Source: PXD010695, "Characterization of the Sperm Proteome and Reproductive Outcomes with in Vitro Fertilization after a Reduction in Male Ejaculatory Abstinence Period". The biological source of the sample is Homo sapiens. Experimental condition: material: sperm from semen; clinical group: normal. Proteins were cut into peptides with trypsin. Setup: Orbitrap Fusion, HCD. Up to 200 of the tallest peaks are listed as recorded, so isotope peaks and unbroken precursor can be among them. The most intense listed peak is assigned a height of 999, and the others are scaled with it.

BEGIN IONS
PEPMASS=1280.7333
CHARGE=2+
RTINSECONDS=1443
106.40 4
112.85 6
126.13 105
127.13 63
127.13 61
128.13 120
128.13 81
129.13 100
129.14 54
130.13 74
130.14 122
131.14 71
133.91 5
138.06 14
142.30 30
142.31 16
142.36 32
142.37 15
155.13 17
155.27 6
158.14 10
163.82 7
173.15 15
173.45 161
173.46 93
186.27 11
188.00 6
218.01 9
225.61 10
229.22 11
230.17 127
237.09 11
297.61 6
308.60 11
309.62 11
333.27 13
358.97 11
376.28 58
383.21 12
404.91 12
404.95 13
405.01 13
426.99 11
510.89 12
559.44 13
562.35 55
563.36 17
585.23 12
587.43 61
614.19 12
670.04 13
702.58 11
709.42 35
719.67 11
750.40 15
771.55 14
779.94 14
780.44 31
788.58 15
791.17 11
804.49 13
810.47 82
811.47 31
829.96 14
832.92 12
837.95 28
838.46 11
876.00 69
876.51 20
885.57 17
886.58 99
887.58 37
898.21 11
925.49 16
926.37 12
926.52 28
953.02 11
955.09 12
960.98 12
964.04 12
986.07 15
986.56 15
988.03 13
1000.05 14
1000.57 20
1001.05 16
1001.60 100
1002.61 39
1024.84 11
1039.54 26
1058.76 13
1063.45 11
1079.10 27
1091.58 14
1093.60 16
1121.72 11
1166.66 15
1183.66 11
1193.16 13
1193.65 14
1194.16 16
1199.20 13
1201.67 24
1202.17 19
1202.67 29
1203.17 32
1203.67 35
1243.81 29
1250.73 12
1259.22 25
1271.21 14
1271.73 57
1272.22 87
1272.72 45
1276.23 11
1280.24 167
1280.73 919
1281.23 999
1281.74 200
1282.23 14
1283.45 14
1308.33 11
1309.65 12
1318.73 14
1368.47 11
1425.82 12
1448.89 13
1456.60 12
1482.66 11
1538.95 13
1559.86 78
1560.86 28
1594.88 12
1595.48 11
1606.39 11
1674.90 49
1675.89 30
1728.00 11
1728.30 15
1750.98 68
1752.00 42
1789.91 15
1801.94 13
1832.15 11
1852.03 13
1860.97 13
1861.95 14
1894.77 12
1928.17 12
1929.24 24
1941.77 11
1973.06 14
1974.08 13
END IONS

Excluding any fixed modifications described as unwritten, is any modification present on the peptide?
Yes, report a TMT 6/10/11-plex tag on the N-terminus, a TMT 6/10/11-plex tag on K1, a TMT 6/10/11-plex tag on K6 and a TMT 6/10/11-plex tag on K13.

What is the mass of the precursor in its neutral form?
The value is 2559.452 Da, the product of (m/z − 1.00728) and 2.

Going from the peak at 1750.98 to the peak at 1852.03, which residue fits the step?
The gap is 101.05, which matches threonine (T), residue mass 101.05.

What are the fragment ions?
reporter ion (126.13); reporter ion (127.13); reporter ion (127.13); reporter ion (128.13); reporter ion (128.13); reporter ion (129.13); reporter ion (129.14); reporter ion (130.13); reporter ion (130.14); reporter ion (131.14); tag ion (230.17); y1 (376.28); a1 (559.44); y2 (562.35); y2+i (563.36); b1 (587.43); y3 (709.42); int DK(+229.16)YN (750.40); b3 (771.55); y8^2 (780.44); y4 (810.47); y4+i (811.47); y9^2 (837.95); y9^2+i (838.46); b9^2 (876.00); b9^2+i (876.51); b4 (886.58); b4+i (887.58); y5 (925.49); b10^2 (926.52); b11^2 (1000.05); b11^2+i (1000.57); b5 (1001.60); b5+i (1002.61); y6 (1039.54); prec-H2O^2 (1271.73); prec^2 (1280.73); prec^2+i (1281.23); prec^2+2i (1281.74); prec^2+3i (1282.23); y8 (1559.86); y8+i (1560.86); y9 (1674.90); b9 (1750.98); b9+i (1752.00); y10 (1789.91); b10 (1852.03); y11 (1860.97)

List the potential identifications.
#1 (+229.16)-K(+229.16)IADDK(+229.16)YNDTFWK(+229.16) (99%)